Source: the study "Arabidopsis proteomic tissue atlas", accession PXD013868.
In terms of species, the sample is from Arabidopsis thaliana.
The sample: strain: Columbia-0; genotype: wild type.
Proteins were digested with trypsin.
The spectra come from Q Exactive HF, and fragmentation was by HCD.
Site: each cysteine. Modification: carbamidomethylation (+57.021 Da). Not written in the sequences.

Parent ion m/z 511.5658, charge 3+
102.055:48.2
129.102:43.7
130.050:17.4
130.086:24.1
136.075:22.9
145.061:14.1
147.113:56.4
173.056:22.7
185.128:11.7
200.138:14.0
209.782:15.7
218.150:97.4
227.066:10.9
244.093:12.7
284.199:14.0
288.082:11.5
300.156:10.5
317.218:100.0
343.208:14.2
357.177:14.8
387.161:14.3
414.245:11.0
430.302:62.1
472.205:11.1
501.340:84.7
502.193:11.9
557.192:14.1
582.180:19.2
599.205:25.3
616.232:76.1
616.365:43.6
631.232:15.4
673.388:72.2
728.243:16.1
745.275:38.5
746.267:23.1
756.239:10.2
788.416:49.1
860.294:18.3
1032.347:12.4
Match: NDRDDEDGDALVAK (near certain, 99%)
Mods: none
Molecular formula: C60H97N19O28
Intensity explained: 85%
Cleavages seen: 9 of 13
Observed mass: 1531.676 Da
Assigned peaks: 147.113 y1+ +K | 218.150 y2+ +A | 317.218 y3+ +V | 430.302 y4+ +L | 501.340 y5+ +A | 616.365 y6+ +D | 673.388 y7+ +G | 788.416 y8+ +D | 616.232 b5+ | 745.275 b6+ +E | 860.294 b7+ +D | 1032.347 b9+ +GD | 129.102 y1-H2O+ | 130.086 y1-NH3+ | 200.138 y2-H2O+ | 599.205 b5-NH3+ | 728.243 b6-NH3+ | 145.061 int(DG-CO) | 173.056 int(DG) | 185.128 int(AL) | 244.093 int(GDA) | 284.199 int(ALV) | 288.082 int(DGD) | 300.156 int(DAL) | 357.177 int(GDAL) | 387.161 int(DRD) | 502.193 int(DRDD) | 102.055 E immonium